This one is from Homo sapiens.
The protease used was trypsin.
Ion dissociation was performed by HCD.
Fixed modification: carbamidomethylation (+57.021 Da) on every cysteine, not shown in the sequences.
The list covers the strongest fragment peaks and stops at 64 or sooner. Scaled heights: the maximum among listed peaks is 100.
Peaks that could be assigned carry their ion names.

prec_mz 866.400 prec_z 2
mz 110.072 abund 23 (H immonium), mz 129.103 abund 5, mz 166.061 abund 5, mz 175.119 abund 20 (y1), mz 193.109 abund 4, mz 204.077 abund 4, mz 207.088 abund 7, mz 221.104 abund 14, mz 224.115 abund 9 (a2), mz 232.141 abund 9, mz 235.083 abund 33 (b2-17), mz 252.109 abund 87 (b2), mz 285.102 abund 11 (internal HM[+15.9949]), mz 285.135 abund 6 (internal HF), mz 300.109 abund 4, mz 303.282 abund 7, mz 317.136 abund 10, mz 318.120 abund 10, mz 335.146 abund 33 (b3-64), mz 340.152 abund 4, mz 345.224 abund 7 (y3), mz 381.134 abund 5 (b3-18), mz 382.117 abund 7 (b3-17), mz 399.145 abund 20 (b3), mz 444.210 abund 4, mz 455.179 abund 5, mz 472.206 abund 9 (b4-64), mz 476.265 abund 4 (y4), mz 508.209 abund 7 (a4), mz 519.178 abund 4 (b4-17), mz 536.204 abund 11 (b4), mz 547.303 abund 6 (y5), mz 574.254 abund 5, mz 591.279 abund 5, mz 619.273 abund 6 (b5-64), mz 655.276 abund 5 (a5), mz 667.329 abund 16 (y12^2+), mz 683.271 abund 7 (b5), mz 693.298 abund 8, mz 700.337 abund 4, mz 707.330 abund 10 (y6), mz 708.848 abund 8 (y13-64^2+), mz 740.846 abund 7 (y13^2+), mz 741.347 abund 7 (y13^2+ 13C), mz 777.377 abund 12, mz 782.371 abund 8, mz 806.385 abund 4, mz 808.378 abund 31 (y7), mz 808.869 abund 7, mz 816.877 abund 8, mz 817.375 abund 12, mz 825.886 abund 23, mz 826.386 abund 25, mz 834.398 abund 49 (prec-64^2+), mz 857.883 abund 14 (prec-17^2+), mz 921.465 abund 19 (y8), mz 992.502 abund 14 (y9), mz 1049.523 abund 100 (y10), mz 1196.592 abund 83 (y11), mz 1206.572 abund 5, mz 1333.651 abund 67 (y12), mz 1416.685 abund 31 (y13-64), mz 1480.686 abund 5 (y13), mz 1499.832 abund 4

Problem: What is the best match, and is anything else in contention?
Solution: NHM[+15.9949]HFGAITCAMGIR
Posterior probability: 99%

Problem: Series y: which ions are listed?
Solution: y1, y3, y4, y5, y6, y7, y8, y9, y10, y11, y12 and y13.

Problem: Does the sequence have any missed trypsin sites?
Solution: Missed sites: 0.

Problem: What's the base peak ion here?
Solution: The ion y10 accounts for m/z 1049.523: the last 10 residues (GAITCAMGIR), charge 1+.